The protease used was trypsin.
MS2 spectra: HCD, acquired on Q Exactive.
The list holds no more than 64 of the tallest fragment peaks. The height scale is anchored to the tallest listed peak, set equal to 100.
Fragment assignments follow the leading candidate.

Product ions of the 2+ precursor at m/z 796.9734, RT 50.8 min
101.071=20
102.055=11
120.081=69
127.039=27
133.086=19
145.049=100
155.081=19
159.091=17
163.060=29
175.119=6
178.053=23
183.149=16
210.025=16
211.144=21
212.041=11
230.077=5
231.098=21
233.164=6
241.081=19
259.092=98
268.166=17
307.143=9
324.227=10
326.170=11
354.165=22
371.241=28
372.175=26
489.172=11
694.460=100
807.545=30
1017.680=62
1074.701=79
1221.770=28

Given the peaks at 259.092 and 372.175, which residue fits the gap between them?
The interval measures 113.083 and matches leucine or isoleucine (L/I), residue mass 113.084.

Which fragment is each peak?
mz,ion
175.119,y1+ +R
371.241,y3+ +PV
694.460,y6+ +PIL
807.545,y7+ +L
1017.680,y9+ +PI
1074.701,y10+ +G
1221.770,y11+ +F
259.092,b2+ +EE
372.175,b3+ +L
241.081,b2-H2O+
354.165,b3-H2O+
102.055,a1+
231.098,a2+
155.081,GP internal
183.149,PI-CO internal
211.144,PI internal
268.166,GPI internal
324.227,PIL internal
120.081,immonium F

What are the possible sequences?
EELFGPILPILPVR
Est. probability: 99%

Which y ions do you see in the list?
y1, y3, y6, y7, y9, y10 and y11.

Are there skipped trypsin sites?
No site was missed.

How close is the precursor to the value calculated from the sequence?
Theory gives m/z 796.9742; the error is then -1.0 ppm.

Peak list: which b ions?
b2 and b3.